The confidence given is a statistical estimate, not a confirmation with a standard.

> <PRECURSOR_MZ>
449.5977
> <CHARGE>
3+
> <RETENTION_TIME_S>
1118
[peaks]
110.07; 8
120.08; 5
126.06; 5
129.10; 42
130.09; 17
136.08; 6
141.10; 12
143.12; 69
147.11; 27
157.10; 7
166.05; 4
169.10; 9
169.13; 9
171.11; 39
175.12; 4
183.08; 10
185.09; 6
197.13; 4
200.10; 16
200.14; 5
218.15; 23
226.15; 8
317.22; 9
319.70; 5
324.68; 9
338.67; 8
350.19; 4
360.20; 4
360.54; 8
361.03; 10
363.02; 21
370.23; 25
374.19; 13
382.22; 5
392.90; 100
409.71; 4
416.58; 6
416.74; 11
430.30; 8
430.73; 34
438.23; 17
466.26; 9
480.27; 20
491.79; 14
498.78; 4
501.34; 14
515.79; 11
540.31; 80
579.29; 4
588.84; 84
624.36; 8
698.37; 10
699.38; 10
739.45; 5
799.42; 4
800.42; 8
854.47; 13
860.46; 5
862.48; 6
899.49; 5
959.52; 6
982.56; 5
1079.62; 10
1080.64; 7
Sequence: VAPPKDTHALVAK [secure]
Molecular formula: C61H103N17O17; Calculated mass: 1345.7718 Da; Error: -0.4 ppm; Intensity explained: 70%; Backbone bonds with an ion: 12 of 12; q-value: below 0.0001; Protein match: Serine aminopeptidase S33 domain-containing protein (Pden_2959, A1B699); Taxon: Paracoccus denitrificans
Marked peaks:
* 147.11 = y(1)
* 218.15 = y(2)
* 317.22 = y(3)
* 430.30 = y(4)
* 501.34 = y(5)
* 319.70 = y(6)^2
* 739.45 = y(7)
* 370.23 = y(7)^2
* 854.47 = y(8)
* 982.56 = y(9)
* 491.79 = y(9)^2
* 1079.62 = y(10)
* 540.31 = y(10)^2
* 360.54 = y(10)^3
* 588.84 = y(11)^2
* 392.90 = y(11)^3
* 624.36 = y(12)^2
* 416.58 = y(12)^3
* 171.11 = b(2)
* 515.79 = b(10)^2
* 129.10 = y(1)-18
* 130.09 = y(1)-17
* 200.14 = y(2)-18
* 143.12 = a(2)
* 141.10 = int(AP-28)
* 169.10 = int(AP)
* 226.15 = int(PK)
* 438.23 = int(PPKD)
* 579.29 = int(PKDTH)
* 110.07 = immonium H

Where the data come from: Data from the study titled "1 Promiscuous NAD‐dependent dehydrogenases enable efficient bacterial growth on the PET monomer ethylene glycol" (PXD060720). The material is from Paracoccus denitrificans SD1. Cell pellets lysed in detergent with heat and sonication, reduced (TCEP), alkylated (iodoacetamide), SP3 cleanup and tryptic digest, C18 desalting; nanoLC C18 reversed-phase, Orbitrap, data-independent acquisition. The sample: material: cells. Cleaved with trypsin. Recorded with HCD fragmentation (instrument: Orbitrap Exploris 480).